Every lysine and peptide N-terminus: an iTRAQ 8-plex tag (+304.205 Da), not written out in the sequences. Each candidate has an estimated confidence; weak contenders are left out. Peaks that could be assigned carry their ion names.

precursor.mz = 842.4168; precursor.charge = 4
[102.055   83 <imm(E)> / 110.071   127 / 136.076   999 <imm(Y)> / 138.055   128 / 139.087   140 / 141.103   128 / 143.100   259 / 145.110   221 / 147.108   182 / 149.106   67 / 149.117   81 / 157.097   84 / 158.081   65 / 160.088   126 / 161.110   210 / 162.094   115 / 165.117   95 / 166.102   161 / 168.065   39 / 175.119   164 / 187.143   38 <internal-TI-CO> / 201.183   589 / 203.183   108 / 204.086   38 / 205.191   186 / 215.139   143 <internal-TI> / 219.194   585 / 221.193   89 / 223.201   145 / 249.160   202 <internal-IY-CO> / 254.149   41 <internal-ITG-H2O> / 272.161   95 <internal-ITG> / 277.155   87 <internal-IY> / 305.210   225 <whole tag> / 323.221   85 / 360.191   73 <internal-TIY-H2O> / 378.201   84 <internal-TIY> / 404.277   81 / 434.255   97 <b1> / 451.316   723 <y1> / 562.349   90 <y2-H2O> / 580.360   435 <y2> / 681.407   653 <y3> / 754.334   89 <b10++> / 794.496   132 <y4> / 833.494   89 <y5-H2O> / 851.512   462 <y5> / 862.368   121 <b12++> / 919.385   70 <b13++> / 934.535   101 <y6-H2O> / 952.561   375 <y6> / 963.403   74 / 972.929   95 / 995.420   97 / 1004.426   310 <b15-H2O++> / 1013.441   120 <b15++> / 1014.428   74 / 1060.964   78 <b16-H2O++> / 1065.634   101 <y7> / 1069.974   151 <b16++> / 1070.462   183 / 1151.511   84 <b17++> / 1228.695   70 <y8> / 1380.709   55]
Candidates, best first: {"EM[Oxidation]GRPEEQDDSENSTIYITGLTEK": 0.99}
Modifications: oxidation on M2
Calculated mass: 3365.6394 Da
Error: -0.4 ppm
Bond coverage: 13 of 23
Observed mass: 3365.638 Da

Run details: The sample comes from Acanthochromis polyacanthus. Sample conditions: material: whole brain; time: juvenile, 5 weeks old; extract: protein, tryptic peptides, SCX fractionated; mixed channels: control and elevated CO2 (short-term, long-term, inter-generational) for sensitive and tolerant parental phenotypes. Proteins were digested with trypsin. Analysis was carried out on Q Exactive HF.